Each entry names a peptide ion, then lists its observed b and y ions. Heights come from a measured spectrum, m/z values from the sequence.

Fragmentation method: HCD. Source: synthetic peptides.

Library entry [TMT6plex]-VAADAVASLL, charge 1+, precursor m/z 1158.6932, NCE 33
> (329.239, 40) = b1
> (400.276, 30) = b2
> (471.313, 22) = b3
> (586.340, 100) = b4
> (657.377, 73) = b5
> (756.445, 55) = b6
> (827.482, 35) = b7
> (914.514, 24) = b8
> (1027.599, 3) = b9

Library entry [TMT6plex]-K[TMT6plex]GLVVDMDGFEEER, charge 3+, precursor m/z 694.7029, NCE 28
> (175.119, 24) = y1
> (294.218, 3) = b1^2+
> (304.162, 41) = y2
> (322.728, 3) = b2^2+
> (379.270, 31) = b3^2+
> (428.805, 51) = b4^2+
> (433.204, 10) = y3
> (478.339, 36) = b5^2+
> (535.852, 86) = b6^2+
> (562.247, 2) = y4
> (601.373, 13) = b7^2+
> (658.886, 100) = b8^2+
> (687.397, 15) = b9^2+
> (760.931, 14) = b10^2+
> (766.337, 46) = y6
> (825.452, 25) = b11^2+
> (889.974, 35) = b12^2+
> (954.495, 11) = b13^2+
> (1012.404, 21) = y8
> (1127.431, 14) = y9
> (1226.499, 11) = y10
> (1325.568, 4) = y11

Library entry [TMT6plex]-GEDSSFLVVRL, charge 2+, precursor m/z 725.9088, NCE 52
> (132.102, 2) = y1
> (287.192, 28) = b1
> (288.203, 18) = y2
> (387.271, 7) = y3
> (416.234, 34) = b2
> (486.340, 13) = y4
> (531.261, 98) = b3
> (599.424, 2) = y5
> (618.293, 46) = b4
> (705.325, 100) = b5
> (746.492, 2) = y6
> (852.394, 41) = b6
> (920.556, 4) = y8
> (965.478, 9) = b7
> (1035.583, 1) = y9

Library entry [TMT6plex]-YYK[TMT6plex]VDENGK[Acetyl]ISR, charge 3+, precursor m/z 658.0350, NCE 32
> (175.119, 100) = y1
> (262.151, 23) = y2
> (393.234, 62) = b1
> (457.281, 20) = b3^2+
> (506.815, 9) = b4^2+
> (556.297, 8) = b2
> (564.329, 100) = b5^2+
> (602.362, 8) = y5
> (628.850, 14) = b6^2+
> (685.871, 7) = b7^2+
> (708.904, 9) = y10^2+
> (714.382, 8) = b8^2+
> (716.405, 23) = y6
> (790.436, 20) = y11^2+
> (799.435, 30) = b9^2+
> (845.448, 46) = y7
> (855.977, 7) = b10^2+
> (899.493, 20) = b11^2+
> (960.474, 16) = y8
> (1059.543, 9) = y9

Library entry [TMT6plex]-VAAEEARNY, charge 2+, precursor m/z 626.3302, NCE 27
> (329.239, 35) = b1
> (400.276, 15) = b2
> (471.313, 9) = b3
> (478.772, 48) = b7^2+
> (523.262, 89) = y4
> (535.793, 28) = b8^2+
> (600.355, 37) = b4
> (652.305, 21) = y5
> (729.398, 100) = b5
> (781.348, 10) = y6
> (800.435, 15) = b6
> (852.385, 18) = y7
> (923.422, 71) = y8

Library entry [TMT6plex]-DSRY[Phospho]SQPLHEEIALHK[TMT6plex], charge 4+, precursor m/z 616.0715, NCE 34
> (257.171, 57) = y2^2+
> (294.669, 1) = b3^2+
> (313.713, 14) = y3^2+
> (345.197, 15) = b1
> (349.232, 11) = y4^2+
> (376.276, 47) = y1
> (402.566, 1) = y8^3+
> (405.774, 10) = y5^2+
> (459.700, 1) = b5^2+
> (465.220, 14) = b9^3+
> (470.295, 3) = y6^2+
> (472.612, 1) = y10^3+
> (508.234, 30) = b10^3+
> (513.335, 63) = y2
> (523.729, 11) = b6^2+
> (534.816, 3) = y7^2+
> (551.249, 100) = b11^3+
> (572.255, 4) = b7^2+
> (588.330, 1) = b3
> (588.943, 27) = b12^3+
> (603.346, 4) = y8^2+
> (612.622, 27) = b13^3+
> (626.419, 21) = y3
> (628.797, 21) = b8^2+
> (650.317, 2) = b14^3+
> (696.003, 2) = b15^3+
> (697.327, 12) = b9^2+
> (697.456, 18) = y4
> (706.363, 4) = y15^3+
> (708.414, 3) = y10^2+
> (761.848, 8) = b10^2+
> (810.540, 3) = y5
> (826.369, 17) = b11^2+
> (882.911, 6) = b12^2+
> (918.430, 11) = b13^2+
> (939.582, 1) = y6
> (974.972, 3) = b14^2+
> (1046.451, 2) = b6
> (1256.587, 2) = b8